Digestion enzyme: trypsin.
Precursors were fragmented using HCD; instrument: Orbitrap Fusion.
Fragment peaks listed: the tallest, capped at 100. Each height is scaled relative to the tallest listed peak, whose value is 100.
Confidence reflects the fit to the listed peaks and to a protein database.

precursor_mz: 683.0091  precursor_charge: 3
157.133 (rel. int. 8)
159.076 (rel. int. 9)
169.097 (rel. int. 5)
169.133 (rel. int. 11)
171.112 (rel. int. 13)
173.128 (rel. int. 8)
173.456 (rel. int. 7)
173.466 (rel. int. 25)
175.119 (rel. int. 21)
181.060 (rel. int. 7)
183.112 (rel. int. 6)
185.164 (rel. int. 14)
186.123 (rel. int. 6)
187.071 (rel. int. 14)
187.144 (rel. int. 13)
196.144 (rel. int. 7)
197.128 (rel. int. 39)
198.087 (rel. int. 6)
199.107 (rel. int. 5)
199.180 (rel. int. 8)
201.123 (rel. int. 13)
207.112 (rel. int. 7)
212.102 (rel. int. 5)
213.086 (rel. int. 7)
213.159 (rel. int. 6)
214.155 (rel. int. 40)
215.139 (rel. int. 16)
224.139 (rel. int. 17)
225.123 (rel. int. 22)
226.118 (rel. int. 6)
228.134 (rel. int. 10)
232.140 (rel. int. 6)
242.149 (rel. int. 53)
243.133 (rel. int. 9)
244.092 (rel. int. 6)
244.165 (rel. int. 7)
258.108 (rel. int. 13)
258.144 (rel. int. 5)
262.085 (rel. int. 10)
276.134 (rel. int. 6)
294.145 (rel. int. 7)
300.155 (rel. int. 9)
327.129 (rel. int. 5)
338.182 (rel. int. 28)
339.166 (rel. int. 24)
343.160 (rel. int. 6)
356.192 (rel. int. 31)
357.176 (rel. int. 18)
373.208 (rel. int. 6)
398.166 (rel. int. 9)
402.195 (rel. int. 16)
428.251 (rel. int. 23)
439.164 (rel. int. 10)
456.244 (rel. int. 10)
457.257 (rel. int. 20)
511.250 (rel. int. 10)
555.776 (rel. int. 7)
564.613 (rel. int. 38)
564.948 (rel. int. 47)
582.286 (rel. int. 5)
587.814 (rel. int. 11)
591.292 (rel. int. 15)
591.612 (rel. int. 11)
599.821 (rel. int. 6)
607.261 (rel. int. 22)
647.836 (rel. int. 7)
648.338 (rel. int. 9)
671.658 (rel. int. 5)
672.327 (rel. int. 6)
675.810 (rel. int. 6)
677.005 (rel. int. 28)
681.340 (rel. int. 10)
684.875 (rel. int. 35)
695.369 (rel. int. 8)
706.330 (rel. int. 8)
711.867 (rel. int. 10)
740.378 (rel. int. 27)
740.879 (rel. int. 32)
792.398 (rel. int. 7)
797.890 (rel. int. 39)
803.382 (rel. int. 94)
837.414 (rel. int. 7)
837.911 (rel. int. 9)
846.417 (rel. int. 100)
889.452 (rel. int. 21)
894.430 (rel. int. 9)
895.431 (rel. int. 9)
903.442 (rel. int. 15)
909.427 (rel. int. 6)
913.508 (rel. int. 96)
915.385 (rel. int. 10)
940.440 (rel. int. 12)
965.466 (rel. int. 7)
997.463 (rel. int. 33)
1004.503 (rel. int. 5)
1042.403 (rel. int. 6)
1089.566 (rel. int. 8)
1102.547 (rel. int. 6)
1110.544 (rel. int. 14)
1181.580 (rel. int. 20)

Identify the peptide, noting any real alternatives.
QLNPN[Deamidated]GGAIALGHPVGASGC[Carbamidomethyl]R
How sure: confident

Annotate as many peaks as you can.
{"int AS": 159.076, "int PV-CO": 169.133, "int LG": 171.112, "y1": 175.119, "int PV": 197.128, "int NP": 212.102, "int PN[Deamidated]": 213.086, "a2": 214.155, "b2-H2O": 224.139, "b2-NH3": 225.123, "int LN": 228.134, "b2": 242.149, "int NPN[Deamidated]": 327.129, "b3-H2O": 338.182, "b3-NH3": 339.166, "b3": 356.192, "int PN[Deamidated]GGA": 398.166, "y8^2": 402.195, "int PN[Deamidated]GGAI": 511.250, "y11^2": 555.776, "y18^3": 564.613, "y18^3 isotope": 564.948, "y12-H2O^2": 582.286, "y12^2": 591.292, "y6": 607.261, "y13^2": 647.836, "y13^2 isotope": 648.338, "precursor-H2O^3": 677.005, "y7": 706.330, "y15^2": 711.867, "y16^2": 740.378, "b16-NH3^2": 740.879, "y17^2": 797.890, "y8": 803.382, "y18-H2O^2": 837.414, "y18-NH3^2": 837.911, "y18^2": 846.417, "y19-H2O^2": 894.430, "y19^2": 903.442, "y9": 940.440, "y10": 997.463, "b12-H2O": 1089.566, "y11": 1110.544, "y12": 1181.580}